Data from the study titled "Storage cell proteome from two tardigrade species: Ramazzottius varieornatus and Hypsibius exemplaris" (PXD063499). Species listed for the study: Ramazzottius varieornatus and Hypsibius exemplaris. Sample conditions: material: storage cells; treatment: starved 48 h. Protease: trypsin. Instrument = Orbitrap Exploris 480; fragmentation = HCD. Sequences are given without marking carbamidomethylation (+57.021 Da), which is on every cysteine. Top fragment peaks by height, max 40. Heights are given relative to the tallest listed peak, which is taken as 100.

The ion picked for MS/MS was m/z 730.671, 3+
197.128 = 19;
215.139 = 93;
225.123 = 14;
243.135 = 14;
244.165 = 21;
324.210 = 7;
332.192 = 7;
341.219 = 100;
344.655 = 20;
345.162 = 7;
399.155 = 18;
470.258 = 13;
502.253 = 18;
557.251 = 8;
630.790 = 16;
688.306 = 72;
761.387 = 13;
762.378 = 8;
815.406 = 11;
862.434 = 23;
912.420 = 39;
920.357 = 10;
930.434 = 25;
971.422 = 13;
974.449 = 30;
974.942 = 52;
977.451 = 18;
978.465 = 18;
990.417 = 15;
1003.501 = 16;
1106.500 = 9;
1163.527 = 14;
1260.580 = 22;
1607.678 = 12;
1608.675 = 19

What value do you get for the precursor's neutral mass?
Evaluating 3 × (m/z − 1.00728) gives 2188.991 Da.

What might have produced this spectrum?
ELPDRGFDPGEDTYQEPPK
Reliability: almost certain, 99%

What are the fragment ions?
341.219 y3+
215.139 a2+
688.306 y12++
974.942 y17++ isotope
912.420 b8-H2O+
974.449 y17++
930.434 b8+
862.434 y7+
1260.580 y11+
244.165 y2+
977.451 y8+
399.155 internal DPGE
630.790 y11++
1163.527 y10+
243.135 b2+
225.123 b2-H2O+
761.387 y6+
470.258 y4+
815.406 b7+
1106.500 y9+

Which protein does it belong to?
Aconitate hydratase, mitochondrial (RvY_13534-1, A0A1D1VN69, Ramazzottius varieornatus), residues 532 to 550.